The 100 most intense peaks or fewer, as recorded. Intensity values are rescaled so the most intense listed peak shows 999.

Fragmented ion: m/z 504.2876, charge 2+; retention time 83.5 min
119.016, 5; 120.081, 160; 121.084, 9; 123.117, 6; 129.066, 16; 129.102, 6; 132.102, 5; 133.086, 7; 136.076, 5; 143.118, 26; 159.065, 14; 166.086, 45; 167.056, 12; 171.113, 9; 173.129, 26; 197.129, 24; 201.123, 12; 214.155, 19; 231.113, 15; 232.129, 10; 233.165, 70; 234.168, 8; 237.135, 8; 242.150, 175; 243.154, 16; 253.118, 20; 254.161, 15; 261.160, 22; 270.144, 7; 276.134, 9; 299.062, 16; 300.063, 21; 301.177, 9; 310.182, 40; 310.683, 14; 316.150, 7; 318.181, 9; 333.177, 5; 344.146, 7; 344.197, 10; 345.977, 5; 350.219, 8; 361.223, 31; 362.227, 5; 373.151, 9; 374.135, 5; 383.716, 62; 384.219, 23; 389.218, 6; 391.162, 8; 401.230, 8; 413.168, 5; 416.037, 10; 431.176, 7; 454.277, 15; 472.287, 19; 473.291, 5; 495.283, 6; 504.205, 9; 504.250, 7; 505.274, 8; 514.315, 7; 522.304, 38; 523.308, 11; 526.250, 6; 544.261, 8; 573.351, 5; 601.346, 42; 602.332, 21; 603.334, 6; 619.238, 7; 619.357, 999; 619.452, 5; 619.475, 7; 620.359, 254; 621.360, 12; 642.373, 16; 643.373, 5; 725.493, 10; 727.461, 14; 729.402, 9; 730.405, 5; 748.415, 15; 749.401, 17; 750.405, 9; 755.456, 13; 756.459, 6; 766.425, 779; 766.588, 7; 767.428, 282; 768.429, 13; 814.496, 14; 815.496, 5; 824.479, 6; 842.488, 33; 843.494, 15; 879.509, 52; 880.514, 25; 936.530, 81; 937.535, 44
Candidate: AGIFPRLSF (confidence 0.99)
Elemental formula: C49H74N12O11
Intensity explained: 91%
Bond coverage: 8 of 8
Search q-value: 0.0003
From protein: Putative lipid scramblase CLPTM1 (CLPTM1, O96005)
Position in protein: 449-457
Species: Homo sapiens
Neutral mass: 1006.561 Da
Fragment assignments: 166.086 is y(1), 253.118 is y(2), 522.304 is y(4), 619.357 is y(5), 310.182 is y(5)^2+, 766.425 is y(6), 383.716 is y(6)^2+, 879.509 is y(7), 936.530 is y(8), 129.066 is b(2), 242.150 is b(3), 389.218 is b(4), 642.373 is b(6), 755.456 is b(7), 842.488 is b(8), 601.346 is y(5)-H2O, 602.332 is y(5)-NH3, 301.177 is y(5)-H2O^2+, 748.415 is y(6)-H2O, 749.401 is y(6)-NH3, 824.479 is b(8)-H2O, 214.155 is a(3), 361.223 is a(4), 727.461 is a(7), 814.496 is a(8), 495.283 is parent-H2O^2+, 143.118 is GI-CO internal, 171.113 is GI internal, 173.129 is LS-CO internal, 201.123 is LS internal, 233.165 is IF-CO internal, 254.161 is PR internal, 261.160 is IF internal, 318.181 is GIF internal, 401.230 is FPR internal, 454.277 is PRLS internal, 514.315 is IFPR internal, 120.081 is immonium F, 121.084 is immonium F isotope, 234.168 is IF-CO internal isotope, 243.154 is b(3) isotope, 310.683 is y(5)^2+ isotope, 362.227 is a(4) isotope, 384.219 is y(6)^2+ isotope, 523.308 is y(4) isotope, 603.334 is y(5)-NH3 isotope, 620.359 is y(5) isotope, 621.360 is y(5) 2nd isotope, 643.373 is b(6) isotope, 750.405 is y(6)-NH3 isotope, 756.459 is b(7) isotope, 767.428 is y(6) isotope, 768.429 is y(6) 2nd isotope, 815.496 is a(8) isotope, 843.494 is b(8) isotope, 880.514 is y(7) isotope, 937.535 is y(8) isotope

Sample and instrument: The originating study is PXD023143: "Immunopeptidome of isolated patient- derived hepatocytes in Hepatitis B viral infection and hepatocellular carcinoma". The sample material stems from Homo sapiens. Recorded for this sample: extract: HLA-I bound peptides (immunoprecipitation). Measurement was carried out with no protease digestion. Tandem mass spectra were obtained on Orbitrap Fusion Lumos by means of HCD fragmentation.